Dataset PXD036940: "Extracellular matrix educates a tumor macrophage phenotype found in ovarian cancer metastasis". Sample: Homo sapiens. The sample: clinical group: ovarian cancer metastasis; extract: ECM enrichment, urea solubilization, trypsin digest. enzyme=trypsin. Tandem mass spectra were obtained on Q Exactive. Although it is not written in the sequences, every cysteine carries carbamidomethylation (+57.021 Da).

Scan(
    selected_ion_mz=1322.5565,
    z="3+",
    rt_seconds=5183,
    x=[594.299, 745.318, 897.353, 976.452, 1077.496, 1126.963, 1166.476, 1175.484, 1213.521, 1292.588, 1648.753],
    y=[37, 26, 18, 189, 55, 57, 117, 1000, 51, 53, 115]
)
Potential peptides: not identified
Neutral mass: 3964.648 Da